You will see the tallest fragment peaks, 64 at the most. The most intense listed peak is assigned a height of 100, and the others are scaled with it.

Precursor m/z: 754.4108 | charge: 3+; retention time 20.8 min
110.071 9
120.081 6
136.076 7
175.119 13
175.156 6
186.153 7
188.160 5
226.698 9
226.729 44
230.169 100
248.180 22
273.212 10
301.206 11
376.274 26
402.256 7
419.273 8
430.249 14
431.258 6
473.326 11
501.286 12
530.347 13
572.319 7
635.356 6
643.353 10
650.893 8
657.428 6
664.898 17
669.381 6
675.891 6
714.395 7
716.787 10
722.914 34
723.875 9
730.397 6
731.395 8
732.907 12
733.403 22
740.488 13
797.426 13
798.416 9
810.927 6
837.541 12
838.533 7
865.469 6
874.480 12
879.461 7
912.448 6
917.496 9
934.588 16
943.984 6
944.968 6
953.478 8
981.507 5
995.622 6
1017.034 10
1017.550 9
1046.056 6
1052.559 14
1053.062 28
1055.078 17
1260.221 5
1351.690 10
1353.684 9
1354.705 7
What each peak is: 376.274 [y1 +K[TMT6plex]] | 797.426 [y4 +EYE] | 912.448 [y5 +D] | 635.356 [y6(2+) +K[TMT6plex]] | 301.206 [b1 +[TMT6plex]-A] | 430.249 [b2 +E] | 501.286 [b3 +A] | 572.319 [b4 +A] | 643.353 [b5 +A] | 730.397 [b6 +S] | 732.907 [b10(2+)] | 675.891 [y7-H2O(2+)] | 273.212 [a1] | 402.256 [a2] | 136.076 [imm Y] | 230.169 [intact tag] | 431.258 [b2 13C] | 798.416 [y4 13C]
Peptide: [TMT6plex]-AEAAASYVK[TMT6plex]DEYEK[TMT6plex] 0.99
Formula: C93[13C]12H164N19[15N]3O32; Monoisotopic mass: 2260.2196 Da; Error: -4.0 ppm; Neutral mass: 2260.211 Da

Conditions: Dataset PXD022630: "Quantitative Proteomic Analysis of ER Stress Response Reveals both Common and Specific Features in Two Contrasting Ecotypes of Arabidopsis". Biological source: Arabidopsis thaliana. Sample conditions: material: whole seedlings. Proteins were subjected to digestion with trypsin. Spectra were recorded on Q Exactive using HCD fragmentation.